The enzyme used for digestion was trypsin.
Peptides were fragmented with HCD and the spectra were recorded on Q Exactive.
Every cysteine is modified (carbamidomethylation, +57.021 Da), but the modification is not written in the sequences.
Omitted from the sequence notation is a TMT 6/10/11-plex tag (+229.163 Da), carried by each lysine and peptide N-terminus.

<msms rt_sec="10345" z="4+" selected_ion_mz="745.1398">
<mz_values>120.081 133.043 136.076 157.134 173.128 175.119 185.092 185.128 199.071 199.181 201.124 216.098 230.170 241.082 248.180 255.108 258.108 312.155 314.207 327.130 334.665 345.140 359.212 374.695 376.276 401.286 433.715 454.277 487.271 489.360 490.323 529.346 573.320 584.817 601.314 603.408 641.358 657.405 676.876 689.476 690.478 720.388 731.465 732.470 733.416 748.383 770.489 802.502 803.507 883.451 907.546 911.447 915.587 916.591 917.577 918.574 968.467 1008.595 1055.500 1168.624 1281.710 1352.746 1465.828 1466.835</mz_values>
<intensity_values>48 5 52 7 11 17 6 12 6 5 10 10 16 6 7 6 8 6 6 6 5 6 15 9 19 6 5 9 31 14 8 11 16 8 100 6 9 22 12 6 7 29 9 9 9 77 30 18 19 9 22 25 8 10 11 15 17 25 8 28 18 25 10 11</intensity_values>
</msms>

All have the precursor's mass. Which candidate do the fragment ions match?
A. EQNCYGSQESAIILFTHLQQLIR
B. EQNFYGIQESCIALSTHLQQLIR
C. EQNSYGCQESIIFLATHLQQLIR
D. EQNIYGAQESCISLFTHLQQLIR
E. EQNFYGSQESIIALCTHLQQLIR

Choose E, EQNFYGSQESIIALCTHLQQLIR. Ion matches (b and y): 11 for A, 14 for B, 11 for C, 11 for D and 23 for E.

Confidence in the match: 99%
Ions assigned: y1 +R = 175.119, y3 +LI = 401.286, y4 +Q = 529.346, y5 +Q = 657.405, y6 +L = 770.489, y7 +H = 907.546, y7++ = 454.277, y8 +T = 1008.595, y9 +C = 1168.624, y9++ = 584.817, y10 +L = 1281.710, y10++ = 641.358, y11 +A = 1352.746, y11++ = 676.876, y12 +I = 1465.828, y12++ = 733.416, b1 +E = 359.212, b2 +Q = 487.271, b3 +N = 601.314, b4 +F = 748.383, b5 +Y = 911.447, b6 +G = 968.467, b7 +S = 1055.500, a3 = 573.320, a4 = 720.388, a5 = 883.451, IA-CO internal = 157.134, SI-CO internal = 173.128, IA internal = 185.128, SI internal = 201.124, SQ internal = 216.098, QE internal = 258.108, SII internal = 314.207, SQE-H2O internal = 327.130, SQE internal = 345.140, imm(F) = 120.081, imm(C(cam)) = 133.043, imm(Y) = 136.076, cleaved tag = 230.170, y12 isotope = 1466.835